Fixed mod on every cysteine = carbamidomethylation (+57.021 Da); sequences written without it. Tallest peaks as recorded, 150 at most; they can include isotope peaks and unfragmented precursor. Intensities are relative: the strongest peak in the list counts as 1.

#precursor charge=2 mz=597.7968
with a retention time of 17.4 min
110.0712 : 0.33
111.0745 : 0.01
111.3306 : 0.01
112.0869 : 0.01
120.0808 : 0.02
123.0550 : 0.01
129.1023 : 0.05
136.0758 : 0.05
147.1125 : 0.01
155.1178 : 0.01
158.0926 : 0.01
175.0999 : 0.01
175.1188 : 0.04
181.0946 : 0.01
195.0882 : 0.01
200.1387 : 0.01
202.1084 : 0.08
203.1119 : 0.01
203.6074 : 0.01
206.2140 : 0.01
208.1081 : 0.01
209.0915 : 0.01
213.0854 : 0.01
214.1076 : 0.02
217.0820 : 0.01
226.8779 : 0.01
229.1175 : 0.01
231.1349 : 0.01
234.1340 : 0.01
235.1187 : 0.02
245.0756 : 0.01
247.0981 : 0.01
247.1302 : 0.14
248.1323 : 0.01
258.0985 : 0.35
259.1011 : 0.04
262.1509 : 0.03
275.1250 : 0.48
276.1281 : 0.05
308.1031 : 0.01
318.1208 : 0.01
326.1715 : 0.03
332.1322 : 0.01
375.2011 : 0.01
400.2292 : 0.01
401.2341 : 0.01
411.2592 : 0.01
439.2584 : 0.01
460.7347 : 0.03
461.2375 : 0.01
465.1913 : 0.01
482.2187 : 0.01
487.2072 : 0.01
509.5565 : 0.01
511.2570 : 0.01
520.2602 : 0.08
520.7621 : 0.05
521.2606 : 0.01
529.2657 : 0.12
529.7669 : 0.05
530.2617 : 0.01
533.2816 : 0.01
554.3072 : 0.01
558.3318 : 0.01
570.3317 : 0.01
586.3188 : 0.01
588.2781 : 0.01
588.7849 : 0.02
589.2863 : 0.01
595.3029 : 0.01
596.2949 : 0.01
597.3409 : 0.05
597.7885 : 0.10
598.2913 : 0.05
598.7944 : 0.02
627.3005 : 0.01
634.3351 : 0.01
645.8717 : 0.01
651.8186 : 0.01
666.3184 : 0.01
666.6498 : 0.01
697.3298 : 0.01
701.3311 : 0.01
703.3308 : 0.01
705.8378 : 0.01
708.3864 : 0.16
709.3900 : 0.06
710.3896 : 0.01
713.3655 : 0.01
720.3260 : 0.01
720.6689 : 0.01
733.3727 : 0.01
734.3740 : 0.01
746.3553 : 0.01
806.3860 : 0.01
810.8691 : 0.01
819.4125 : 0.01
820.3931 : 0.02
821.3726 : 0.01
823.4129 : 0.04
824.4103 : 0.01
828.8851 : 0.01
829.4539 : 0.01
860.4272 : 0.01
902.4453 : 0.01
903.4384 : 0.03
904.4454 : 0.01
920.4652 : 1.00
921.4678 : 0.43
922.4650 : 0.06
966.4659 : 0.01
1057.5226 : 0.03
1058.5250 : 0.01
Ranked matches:
#1 HHPDLIFCR, high
Elemental formula: C53H79N17O13S
Precursor error: +2.2 ppm
Matched intensity: 74%
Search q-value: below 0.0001
Ions assigned: [(920.4652, "y7"), (275.1250, "b2"), (921.4678, "y7 iso1"), (110.0712, "imm(H)"), (708.3864, "y5"), (247.1302, "a2"), (529.2657, "y8 2+"), (520.2602, "y8-H2O 2+"), (922.4650, "y7 iso2"), (709.3900, "y5 iso1"), (529.7669, "y8 2+ iso1"), (276.1281, "b2 iso1"), (520.7621, "y8-H2O 2+ iso1"), (823.4129, "y6"), (175.1188, "y1"), (460.7347, "y7 2+"), (1057.5226, "y8"), (326.1715, "int(PDL)"), (903.4384, "y7-NH3"), (235.1187, "int(HP)"), (120.0808, "imm(F)"), (588.7849, "prec-H2O 2+"), (482.2187, "y3"), (806.3860, "y6-NH3"), (1058.5250, "y8 iso1"), (904.4454, "y7-NH3 iso1"), (461.2375, "y7 2+ iso1"), (111.0745, "imm(H) iso1"), (465.1913, "y3-NH3"), (248.1323, "a2 iso1"), (595.3029, "y4"), (213.0854, "int(PD)"), (824.4103, "y6 iso1"), (589.2863, "prec-H2O 2+ iso1"), (318.1208, "y2-NH3"), (586.3188, "int(PDLIF)"), (710.3896, "y5 iso2"), (112.0869, "imm(R-NH3)"), (439.2584, "int(PDLI)"), (521.2606, "y8-H2O 2+ iso2"), (746.3553, "int(PDLIFC)"), (713.3655, "b6"), (158.0926, "y1-NH3"), (229.1175, "int(DL)"), (487.2072, "b4")]

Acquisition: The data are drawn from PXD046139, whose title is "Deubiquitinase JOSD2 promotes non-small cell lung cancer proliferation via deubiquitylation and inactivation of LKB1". The sample is from Homo sapiens. The sample: material: cell lysate affinity pull-down. Proteolytic enzyme: trypsin. Instrument: Q Exactive Plus; fragmentation: HCD.